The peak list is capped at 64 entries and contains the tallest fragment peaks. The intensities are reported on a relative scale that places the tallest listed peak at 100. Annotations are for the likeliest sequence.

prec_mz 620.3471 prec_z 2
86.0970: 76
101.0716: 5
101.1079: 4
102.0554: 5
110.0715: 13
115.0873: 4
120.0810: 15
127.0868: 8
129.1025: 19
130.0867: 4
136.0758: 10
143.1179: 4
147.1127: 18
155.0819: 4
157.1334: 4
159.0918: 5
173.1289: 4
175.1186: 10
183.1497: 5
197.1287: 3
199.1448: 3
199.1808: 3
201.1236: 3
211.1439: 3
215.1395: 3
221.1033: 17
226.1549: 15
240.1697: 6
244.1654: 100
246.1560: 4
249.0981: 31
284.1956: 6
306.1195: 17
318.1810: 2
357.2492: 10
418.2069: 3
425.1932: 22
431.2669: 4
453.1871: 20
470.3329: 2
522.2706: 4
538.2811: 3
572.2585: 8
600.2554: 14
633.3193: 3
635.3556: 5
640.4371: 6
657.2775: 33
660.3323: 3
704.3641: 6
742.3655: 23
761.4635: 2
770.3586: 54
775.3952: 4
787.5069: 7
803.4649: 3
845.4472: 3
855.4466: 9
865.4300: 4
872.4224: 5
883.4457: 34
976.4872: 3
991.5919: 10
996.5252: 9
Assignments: 147.1127 = y1, 244.1654 = y2, 357.2492 = y3, 470.3329 = y4, 640.4371 = y6, 787.5069 = y7, 991.5919 = y9, 249.0981 = b2, 306.1195 = b3, 453.1871 = b4, 600.2554 = b5, 657.2775 = b6, 770.3586 = b7, 883.4457 = b8, 996.5252 = b9, 129.1025 = y1-H2O, 130.0867 = y1-NH3, 226.1549 = y2-H2O, 865.4300 = b8-H2O, 221.1033 = a2, 425.1932 = a4, 572.2585 = a5, 742.3655 = a7, 855.4466 = a8, 183.1497 = int(IP-CO), 211.1439 = int(IP), 284.1956 = int(GLI), 318.1810 = int(FGL), 431.2669 = int(FGLI), 86.0970 = L/I immonium, 101.0716 = Q immonium, 101.1079 = K immonium, 110.0715 = H immonium, 120.0810 = F immonium
Call: (pyro)-QHGFFGLIIPK
Assignment confidence: confident, 99%
Share of listed intensity explained: 83%; Bond coverage: 9 of 10

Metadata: Sample: Pseudomonas aeruginosa BWHPSA046. Sample details: strain: PAO1; material: total cell lysate; extract: streptavidin enrichment of desthiobiotin-clicked proteins. The digest was prepared with trypsin. MS used: Q Exactive Plus. Fragments with a clear isotope pattern were recalculated as singly charged ions.